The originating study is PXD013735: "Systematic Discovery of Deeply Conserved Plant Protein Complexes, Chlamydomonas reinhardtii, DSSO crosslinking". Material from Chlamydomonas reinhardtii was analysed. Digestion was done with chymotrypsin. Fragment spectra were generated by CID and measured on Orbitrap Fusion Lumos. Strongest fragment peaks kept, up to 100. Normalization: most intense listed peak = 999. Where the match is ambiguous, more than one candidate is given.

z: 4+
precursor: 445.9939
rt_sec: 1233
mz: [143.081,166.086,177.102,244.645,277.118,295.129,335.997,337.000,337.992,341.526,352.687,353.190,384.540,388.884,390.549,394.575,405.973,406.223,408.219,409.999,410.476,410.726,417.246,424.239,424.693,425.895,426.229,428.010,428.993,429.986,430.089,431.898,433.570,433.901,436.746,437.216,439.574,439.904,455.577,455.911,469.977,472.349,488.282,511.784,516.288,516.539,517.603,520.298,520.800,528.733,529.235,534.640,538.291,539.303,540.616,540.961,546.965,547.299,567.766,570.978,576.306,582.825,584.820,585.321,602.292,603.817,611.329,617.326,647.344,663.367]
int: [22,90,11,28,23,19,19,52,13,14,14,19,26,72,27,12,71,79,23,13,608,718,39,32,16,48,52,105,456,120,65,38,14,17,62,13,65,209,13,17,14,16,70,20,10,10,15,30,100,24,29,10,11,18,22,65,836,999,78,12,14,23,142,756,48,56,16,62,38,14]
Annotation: 143.081 = b2 | 244.645 = y4²⁺ | 388.884 = b12³⁺ | 410.476 = y15⁴⁺ | 410.726 = y15⁴⁺ iso1 | 417.246 = y3 | 431.898 = b13³⁺ | 455.577 = b14³⁺ | 455.911 = b14³⁺ iso1 | 488.282 = y4 | 539.303 = b11²⁺ | 546.965 = y15³⁺ | 547.299 = y15³⁺ iso1 | 582.825 = b12²⁺ | 617.326 = y5 | 647.344 = b13²⁺
Suggested sequence: AAPAADKPKQVSEAERL
Confidence: 0.65
Competing matches: none close